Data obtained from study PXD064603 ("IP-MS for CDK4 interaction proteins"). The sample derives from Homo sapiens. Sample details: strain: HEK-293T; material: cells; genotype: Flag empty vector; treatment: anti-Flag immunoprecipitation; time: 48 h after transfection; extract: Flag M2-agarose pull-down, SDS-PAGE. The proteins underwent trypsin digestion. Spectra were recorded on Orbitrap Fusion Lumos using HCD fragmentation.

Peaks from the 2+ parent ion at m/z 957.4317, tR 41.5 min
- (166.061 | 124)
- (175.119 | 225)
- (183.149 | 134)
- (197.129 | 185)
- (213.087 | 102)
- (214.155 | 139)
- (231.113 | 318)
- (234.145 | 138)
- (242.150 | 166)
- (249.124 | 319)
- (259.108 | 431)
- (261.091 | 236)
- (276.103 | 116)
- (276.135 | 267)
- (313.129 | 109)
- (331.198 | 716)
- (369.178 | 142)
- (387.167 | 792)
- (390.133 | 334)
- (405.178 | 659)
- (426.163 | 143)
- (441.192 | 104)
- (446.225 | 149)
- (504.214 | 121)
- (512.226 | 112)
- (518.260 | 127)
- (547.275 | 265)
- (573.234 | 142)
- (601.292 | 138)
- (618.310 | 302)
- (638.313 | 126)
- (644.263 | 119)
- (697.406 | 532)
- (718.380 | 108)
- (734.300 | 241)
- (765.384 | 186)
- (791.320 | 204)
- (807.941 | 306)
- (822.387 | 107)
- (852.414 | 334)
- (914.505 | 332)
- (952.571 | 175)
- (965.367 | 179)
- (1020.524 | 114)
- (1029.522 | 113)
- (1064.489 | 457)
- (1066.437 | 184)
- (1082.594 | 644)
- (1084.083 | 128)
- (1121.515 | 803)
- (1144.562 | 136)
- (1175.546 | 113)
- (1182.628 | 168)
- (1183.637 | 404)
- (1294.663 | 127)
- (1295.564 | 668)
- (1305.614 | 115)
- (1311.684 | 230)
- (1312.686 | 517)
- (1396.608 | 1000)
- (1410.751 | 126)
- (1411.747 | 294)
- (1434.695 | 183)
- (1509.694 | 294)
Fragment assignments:
y2+ +SK: 234.145
y3+ +P: 331.198
y4+ +D: 446.225
y5+ +T: 547.275
y6+ +A: 618.310
y7+ +F: 765.384
y8+ +S: 852.414
y10+ +PD: 1064.489
y11+ +G: 1121.515
y12+ +C(pam): 1295.564
y13+ +T: 1396.608
y14+ +I: 1509.694
b3+ +EFQ: 405.178
b4+ +I: 518.260
b2-H2O+: 259.108
b3-H2O+: 387.167
b5-H2O+: 601.292
a2+: 249.124
internal PD: 213.087
internal QI-CO: 214.155
internal QI: 242.150
internal TC(pam): 276.103
internal FQ: 276.135
Ranking:
1) EFQITC(pam)GPDSFATDPSK (prob. 90%)
Modified residues: propionamide on C6; Formula: C83H124N20O30S; Precursor mass error: -1.3 ppm; Intensity explained: 50%; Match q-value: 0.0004; Protein: Presequence protease, mitochondrial (PITRM1, Q5JRX3); Protein positions: 308-324; Order not fixed by the main ion series: E1-Q3, P8-D9, S16-K17